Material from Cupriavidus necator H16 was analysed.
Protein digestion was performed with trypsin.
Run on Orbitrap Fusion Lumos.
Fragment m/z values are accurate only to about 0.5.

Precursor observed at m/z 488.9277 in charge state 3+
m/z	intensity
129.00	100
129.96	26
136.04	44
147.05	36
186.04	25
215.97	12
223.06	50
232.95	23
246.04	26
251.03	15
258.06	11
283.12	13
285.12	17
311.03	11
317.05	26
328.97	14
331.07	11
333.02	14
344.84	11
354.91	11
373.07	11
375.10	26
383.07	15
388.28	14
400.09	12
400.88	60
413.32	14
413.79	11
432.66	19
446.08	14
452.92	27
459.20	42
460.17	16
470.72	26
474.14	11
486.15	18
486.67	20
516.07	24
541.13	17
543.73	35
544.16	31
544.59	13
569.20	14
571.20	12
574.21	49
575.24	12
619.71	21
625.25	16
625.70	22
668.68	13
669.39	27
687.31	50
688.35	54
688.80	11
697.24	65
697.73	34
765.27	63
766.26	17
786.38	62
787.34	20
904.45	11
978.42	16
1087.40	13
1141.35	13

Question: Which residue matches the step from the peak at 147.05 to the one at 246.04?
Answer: Measured gap 98.99 versus residue mass 99.07: a match to valine (V).

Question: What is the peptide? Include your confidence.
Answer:
1. AGSYDGKVLDAAAVK [99%]

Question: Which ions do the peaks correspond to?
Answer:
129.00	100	b2
129.96	26	none
136.04	44	Imm-Y
147.05	36	y1
186.04	25	none
215.97	12	b3
223.06	50	none
232.95	23	none
246.04	26	y2
251.03	15	none
258.06	11	none
283.12	13	none
285.12	17	none
311.03	11	none
317.05	26	y3
328.97	14	none
331.07	11	b7-H2O^2+
333.02	14	none
344.84	11	none
354.91	11	none
373.07	11	none
375.10	26	none
383.07	15	none
388.28	14	y4
400.09	12	none
400.88	60	none
413.32	14	none
413.79	11	none
432.66	19	none
446.08	14	none
452.92	27	none
459.20	42	y5
460.17	16	y5 isotope
470.72	26	none
474.14	11	none
486.15	18	none
486.67	20	y10^2+
516.07	24	none
541.13	17	none
543.73	35	y11^2+
544.16	31	none
544.59	13	none
569.20	14	none
571.20	12	none
574.21	49	y6
575.24	12	y6 isotope
619.71	21	none
625.25	16	y12^2+
625.70	22	none
668.68	13	y13^2+
669.39	27	none
687.31	50	y7
688.35	54	none
688.80	11	none
697.24	65	y14^2+
697.73	34	none
765.27	63	none
766.26	17	none
786.38	62	y8
787.34	20	y8 isotope
904.45	11	none
978.42	16	none
1087.40	13	none
1141.35	13	none

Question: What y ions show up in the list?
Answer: y1, y2, y3, y4, y5, y6, y7, y8, y10, y11, y12, y13 and y14.

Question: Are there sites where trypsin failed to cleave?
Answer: Uncut after K7; total 1.